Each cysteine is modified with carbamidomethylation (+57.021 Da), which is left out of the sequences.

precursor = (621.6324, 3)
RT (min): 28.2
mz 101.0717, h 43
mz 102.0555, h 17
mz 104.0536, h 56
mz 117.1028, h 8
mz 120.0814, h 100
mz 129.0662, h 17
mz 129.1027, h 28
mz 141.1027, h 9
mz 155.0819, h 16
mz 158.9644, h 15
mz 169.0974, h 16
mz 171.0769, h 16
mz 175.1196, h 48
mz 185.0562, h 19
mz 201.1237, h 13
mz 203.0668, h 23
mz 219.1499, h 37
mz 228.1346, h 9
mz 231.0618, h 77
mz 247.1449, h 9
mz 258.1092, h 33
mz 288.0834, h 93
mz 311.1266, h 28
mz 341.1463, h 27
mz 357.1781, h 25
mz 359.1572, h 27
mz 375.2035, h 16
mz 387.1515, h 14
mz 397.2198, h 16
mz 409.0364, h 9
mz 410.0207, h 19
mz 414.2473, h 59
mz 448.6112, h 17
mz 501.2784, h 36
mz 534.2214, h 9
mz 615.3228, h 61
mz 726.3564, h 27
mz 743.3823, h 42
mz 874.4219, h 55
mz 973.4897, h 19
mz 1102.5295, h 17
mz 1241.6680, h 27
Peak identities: 101.0717 = Imm-Q | 102.0555 = Imm-E | 104.0536 = Imm-M | 120.0814 = Imm-F | 141.1027 = internal-PA-CO | 169.0974 = internal-PA | 175.1196 = y1 | 203.0668 = a2 | 219.1499 = internal-VF-CO | 228.1346 = internal-VQ | 231.0618 = b2 | 247.1449 = internal-VF | 258.1092 = internal-QE | 288.0834 = b3 | 357.1781 = internal-VQE | 359.1572 = a4 | 375.2035 = internal-FVQ | 387.1515 = b4 | 397.2198 = y4-NH3 | 414.2473 = y4 | 501.2784 = y5 | 534.2214 = b5 | 615.3228 = y6 | 726.3564 = y7-NH3 | 743.3823 = y7 | 874.4219 = y8 | 973.4897 = y9 | 1102.5295 = y10
Candidates, best first: {"DN[Deamidated]GVFVQEVMQNSPAAR": 0.95}
Modifications: deamidation on N2
Share of listed intensity explained: 79%
Backbone bonds with an ion: 12 of 16
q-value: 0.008
Precursor neutral mass: 1861.875 Da
Stretches of unproven order: D1-N2, V6-Q7, P14-A16

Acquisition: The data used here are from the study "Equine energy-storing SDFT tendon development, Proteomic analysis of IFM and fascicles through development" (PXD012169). The sample under study is from Equus caballus. Cleaved with trypsin. The data come from Q Exactive.